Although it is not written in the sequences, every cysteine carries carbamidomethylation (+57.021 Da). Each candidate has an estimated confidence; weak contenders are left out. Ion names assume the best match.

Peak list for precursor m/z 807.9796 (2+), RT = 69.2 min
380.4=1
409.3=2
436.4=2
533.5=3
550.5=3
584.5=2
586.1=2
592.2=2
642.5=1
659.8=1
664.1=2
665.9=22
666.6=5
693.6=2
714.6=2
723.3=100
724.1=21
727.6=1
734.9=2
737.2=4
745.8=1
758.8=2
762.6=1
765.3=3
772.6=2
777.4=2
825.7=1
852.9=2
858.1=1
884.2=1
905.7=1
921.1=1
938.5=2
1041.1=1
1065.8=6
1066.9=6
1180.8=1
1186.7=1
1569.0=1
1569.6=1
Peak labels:
ion	m/z
b5	436.4
b6	550.5
y13-H2O^2	665.9
y14^2	723.3
y7	758.8
y10	1065.8
Peptide call: GLPPANPPIQVLSALK (prob. 90%)
PTMs: none | Monoisotopic mass: 1613.9505 Da | Precursor mass error: -3.6 ppm | Intensity explained: 62% | Bond coverage: 4 of 15 | Residues whose order the peaks leave open: G1-L2, P3-A5, P7-I9, Q10-K16

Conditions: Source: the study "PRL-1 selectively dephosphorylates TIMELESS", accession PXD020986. Source organism: Drosophila melanogaster. Proteolysis: trypsin. Peptides were fragmented with CID and the spectra were recorded on LTQ Orbitrap Elite. The fragment scans are low resolution (about ±0.5 m/z).